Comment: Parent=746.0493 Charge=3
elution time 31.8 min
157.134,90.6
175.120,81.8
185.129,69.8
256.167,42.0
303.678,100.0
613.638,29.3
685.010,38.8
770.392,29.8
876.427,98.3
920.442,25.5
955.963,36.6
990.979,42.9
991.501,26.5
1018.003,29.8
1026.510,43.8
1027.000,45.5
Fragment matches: y1 at 175.120 | y12^2 at 770.392 | y14^2 at 876.427 | y17^2 at 990.979 | y18^2 at 1026.510 | b2 at 185.129 | b3 at 256.167 | y18-NH3^2 at 1018.003 | b11-H2O at 991.501 | a2 at 157.134
Sequences that fit:
1. ALAAASPDQSPHRVDEPYRR (confidence 90%)
PTMs: none
Elemental formula: C95H150N32O31
Calculated mass: 2235.1145 Da
Mass error: +5.2 ppm
Intensity explained: 67%
Backbone bonds with an ion: 5 of 19

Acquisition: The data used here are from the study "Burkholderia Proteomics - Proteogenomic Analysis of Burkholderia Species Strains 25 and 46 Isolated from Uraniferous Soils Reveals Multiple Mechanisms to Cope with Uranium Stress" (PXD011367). Biological source: Burkholderia sp. H5.7(2011). Two Burkholderia strains isolated from uranium-contaminated soil were grown in microcosms with or without uranyl nitrate to study how they cope with uranium stress. Cell proteomes from treated and untreated cultures at day 1, the time of maximum uranium depletion, were compared by label-free shotgun proteomics alongside genome sequencing. Experimental condition: strain: SRS-46; genome: SAMN08567954; material: cells; treatment: uranyl nitrate; dose: 1000 µM uranium; time: 1 day; medium: 4 M medium with 0.04% yeast extract. Proteolysis: trypsin. MS instrument: Q Exactive.